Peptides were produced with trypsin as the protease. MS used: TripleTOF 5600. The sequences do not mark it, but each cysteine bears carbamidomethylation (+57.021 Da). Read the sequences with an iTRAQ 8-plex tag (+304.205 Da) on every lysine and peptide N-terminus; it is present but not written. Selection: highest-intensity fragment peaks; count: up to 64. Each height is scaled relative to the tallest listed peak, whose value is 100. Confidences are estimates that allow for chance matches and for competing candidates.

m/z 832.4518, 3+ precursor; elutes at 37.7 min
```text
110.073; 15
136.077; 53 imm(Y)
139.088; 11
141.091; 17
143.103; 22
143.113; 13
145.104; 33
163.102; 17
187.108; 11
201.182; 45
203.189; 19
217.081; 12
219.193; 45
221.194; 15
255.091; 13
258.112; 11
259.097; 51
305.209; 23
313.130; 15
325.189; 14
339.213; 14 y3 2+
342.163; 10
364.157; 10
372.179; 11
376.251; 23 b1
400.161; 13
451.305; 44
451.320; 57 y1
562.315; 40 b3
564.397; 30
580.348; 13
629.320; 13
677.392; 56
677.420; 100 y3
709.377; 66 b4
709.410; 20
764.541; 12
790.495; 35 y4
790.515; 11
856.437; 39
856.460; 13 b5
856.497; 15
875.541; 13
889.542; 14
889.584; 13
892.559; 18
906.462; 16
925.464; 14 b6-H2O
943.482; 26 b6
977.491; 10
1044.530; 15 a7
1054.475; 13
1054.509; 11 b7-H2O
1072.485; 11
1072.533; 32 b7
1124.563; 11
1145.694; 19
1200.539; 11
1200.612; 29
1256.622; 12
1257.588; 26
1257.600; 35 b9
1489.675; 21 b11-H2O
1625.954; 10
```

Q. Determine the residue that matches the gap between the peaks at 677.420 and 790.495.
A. The peaks are 113.075 apart, matching leucine or isoleucine (L/I) with residue mass 113.084.

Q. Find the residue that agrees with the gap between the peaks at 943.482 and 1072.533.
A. The residue matching the gap of 129.051 is glutamate (E), residue mass 129.043.

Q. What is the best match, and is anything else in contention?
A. AGEFFSEQGYSVVLPEK 99%

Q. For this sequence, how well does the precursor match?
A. The mass error is +5.2 ppm, as the calculated m/z is 832.4474.

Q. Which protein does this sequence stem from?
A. Long-chain-fatty-acid--CoA ligase (Ahy_B05g078614, A0A444Z7I1), residues 34 to 50 (shared; other genes: 2).

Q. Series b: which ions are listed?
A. b1, b3, b4, b5, b6, b7 and b9.

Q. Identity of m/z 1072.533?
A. That's b7 at m/z 1072.533, in other words the first 7 residues (AGEFFSE), charge 1+.